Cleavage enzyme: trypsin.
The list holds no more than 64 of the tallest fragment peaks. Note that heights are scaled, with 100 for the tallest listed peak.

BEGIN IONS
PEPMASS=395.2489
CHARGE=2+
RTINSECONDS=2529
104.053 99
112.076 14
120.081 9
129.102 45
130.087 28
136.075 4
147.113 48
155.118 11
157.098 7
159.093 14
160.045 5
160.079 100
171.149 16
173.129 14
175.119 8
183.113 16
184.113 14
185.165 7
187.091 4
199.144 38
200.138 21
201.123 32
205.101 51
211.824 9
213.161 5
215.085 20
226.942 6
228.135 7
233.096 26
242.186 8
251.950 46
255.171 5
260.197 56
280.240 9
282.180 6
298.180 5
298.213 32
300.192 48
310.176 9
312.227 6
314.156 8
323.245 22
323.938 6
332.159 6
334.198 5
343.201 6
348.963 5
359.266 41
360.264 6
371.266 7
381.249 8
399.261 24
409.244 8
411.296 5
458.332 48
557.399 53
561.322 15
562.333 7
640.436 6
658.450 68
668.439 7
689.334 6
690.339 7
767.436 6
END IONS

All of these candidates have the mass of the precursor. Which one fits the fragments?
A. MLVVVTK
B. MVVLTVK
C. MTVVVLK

C fits best. The number of matched b and y ions is 2 for A, 2 for B and 7 for C.

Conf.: 0.99
Peak identities:
mz,ion
104.053,imm(M)
129.102,y1-H2O+
130.087,y1-NH3+
147.113,y1+
171.149,internal VV-CO
173.129,internal TV-CO
183.113,internal TV-H2O
185.165,internal VL-CO
199.144,internal VV
201.123,internal TV
205.101,a2+
213.161,internal VL
215.085,b2-H2O+
233.096,b2+
242.186,y2-H2O+
260.197,y2+
282.180,internal TVV-H2O
298.213,internal VVV
300.192,internal TVV
312.227,internal VVL
314.156,b3-H2O+
359.266,y3+
399.261,internal TVVV
411.296,internal VVVL
458.332,y4+
557.399,y5+
640.436,y6-H2O+
658.450,y6+